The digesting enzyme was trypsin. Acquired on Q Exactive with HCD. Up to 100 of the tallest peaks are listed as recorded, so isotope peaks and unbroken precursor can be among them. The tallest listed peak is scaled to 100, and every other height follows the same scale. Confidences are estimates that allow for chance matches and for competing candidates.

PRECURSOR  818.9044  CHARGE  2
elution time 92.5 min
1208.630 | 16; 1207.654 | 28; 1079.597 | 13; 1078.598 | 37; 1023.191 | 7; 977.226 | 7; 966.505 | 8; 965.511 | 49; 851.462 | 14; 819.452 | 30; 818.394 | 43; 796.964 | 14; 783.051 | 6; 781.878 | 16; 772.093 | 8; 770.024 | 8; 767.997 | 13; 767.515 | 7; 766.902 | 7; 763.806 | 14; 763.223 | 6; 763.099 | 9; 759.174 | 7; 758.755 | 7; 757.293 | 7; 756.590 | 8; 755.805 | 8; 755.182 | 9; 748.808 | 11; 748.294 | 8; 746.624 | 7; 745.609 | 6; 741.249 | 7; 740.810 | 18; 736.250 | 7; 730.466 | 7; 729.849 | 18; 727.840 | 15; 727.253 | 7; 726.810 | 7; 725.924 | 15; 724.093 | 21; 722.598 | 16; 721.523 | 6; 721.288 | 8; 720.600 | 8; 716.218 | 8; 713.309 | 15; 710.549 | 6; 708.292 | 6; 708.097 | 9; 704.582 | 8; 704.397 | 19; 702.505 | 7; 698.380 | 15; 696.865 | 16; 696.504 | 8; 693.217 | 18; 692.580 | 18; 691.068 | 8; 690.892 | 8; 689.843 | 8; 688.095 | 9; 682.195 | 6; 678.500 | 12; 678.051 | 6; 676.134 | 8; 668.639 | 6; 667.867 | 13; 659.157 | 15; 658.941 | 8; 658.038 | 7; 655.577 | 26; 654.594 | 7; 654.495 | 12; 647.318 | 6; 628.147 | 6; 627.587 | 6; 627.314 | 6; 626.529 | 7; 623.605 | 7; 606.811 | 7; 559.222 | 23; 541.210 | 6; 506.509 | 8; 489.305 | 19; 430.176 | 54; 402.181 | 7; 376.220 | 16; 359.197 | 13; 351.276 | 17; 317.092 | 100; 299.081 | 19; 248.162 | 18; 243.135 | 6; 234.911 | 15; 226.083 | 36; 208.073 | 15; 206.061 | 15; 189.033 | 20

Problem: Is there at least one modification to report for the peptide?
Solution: Yes, namely formylation on the N-terminus and carbamidomethylation on C1.

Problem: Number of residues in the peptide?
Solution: The peptide is 13 residues long.

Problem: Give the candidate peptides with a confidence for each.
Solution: (+27.99)-C(+57.02)QLEINFNTLQTK
Estimated confidence: fairly high

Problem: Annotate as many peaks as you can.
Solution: 317.09 b2 | 430.18 b3 | 965.51 y8 | 1078.60 y9 | 559.22 b4 | 189.03 b1 | 489.31 y4 | 704.40 y6 | 299.08 b2-H2O | 248.16 y2 | 376.22 y3 | 851.46 y7 | 359.20 y3-NH3 | 1079.60 y9 13C | 402.18 a3 | 541.21 b4-H2O